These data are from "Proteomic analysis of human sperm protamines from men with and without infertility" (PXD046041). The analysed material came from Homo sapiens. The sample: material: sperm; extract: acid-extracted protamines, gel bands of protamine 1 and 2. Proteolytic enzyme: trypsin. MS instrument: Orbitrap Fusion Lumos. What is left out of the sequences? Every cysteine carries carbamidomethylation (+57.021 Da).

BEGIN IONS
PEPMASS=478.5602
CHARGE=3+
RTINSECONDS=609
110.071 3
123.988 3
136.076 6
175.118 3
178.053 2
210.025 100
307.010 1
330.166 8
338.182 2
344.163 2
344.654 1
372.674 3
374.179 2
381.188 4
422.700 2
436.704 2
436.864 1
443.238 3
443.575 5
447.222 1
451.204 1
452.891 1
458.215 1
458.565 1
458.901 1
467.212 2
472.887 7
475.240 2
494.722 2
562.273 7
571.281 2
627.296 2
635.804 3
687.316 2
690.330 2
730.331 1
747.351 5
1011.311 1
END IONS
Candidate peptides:
#1 YERTHGQSHYR (confidence 0.99)
Modifications: none; Chemical formula: C61H88N22O19; Precursor mass error: -0.6 ppm; Intensity explained: 29%; Backbone bonds with an ion: 8 of 10; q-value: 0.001; Protein: Protamine-2 (PRM2, P04554); Measured neutral mass: 1432.659 Da; Stretches of unproven order: R3-H5
Fragment annotation: {"H immonium": 110.071, "Y immonium": 136.076, "y1": 175.118, "y2": 338.182, "b5²⁺": 344.163, "b6²⁺": 372.674, "y6²⁺": 374.179, "b7²⁺": 436.704, "y3-NH3": 458.215, "p-NH3³⁺": 472.887, "y3": 475.240, "y4": 562.273, "y9²⁺": 571.281, "y10-NH3²⁺": 627.296, "y10²⁺": 635.804, "b5": 687.316, "y5": 690.330, "y6-NH3": 730.331, "y6": 747.351}